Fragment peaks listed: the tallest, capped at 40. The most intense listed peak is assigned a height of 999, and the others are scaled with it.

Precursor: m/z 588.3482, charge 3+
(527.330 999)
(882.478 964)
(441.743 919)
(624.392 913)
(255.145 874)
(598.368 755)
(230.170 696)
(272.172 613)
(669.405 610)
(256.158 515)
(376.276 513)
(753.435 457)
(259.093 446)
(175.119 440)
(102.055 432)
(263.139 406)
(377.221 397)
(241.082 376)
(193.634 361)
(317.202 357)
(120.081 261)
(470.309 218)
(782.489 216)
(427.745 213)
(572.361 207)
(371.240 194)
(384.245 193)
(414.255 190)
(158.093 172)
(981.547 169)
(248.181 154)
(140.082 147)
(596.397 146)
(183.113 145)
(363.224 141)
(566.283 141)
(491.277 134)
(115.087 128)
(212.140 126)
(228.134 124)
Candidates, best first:
  (+229.16)-SPPIEEVIAAGVVPR 0.99
Calculated mass: 1762.0192 Da | Precursor error: +2.0 ppm | Bond coverage: 13 of 14 | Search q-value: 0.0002 | Stretches of unproven order: P3-I4
Interpreted peaks: immonium E 102.055; y1-NH3 158.093; y1 175.119; int(AGV) 228.134; tag ion 230.170; int(EE-H2O) 241.082; y2-NH3 255.145; int(EE) 259.093; y2 272.172; b1 317.202; y3 371.240; b2 414.255; y4 470.309; y5 527.330; int(PPIEE) 566.283; a4 596.397; y6 598.368; b4 624.392; y7 669.405; b5 753.435; y8 782.489; b6 882.478; b7 981.547

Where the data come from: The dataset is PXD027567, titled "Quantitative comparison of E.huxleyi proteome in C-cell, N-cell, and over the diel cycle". Origin (species): Emiliania huxleyi. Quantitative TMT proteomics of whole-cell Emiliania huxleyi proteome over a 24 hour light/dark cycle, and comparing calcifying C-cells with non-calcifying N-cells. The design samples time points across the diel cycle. Protease for the digest: trypsin. Spectra from Q Exactive HF, fragmentation method HCD.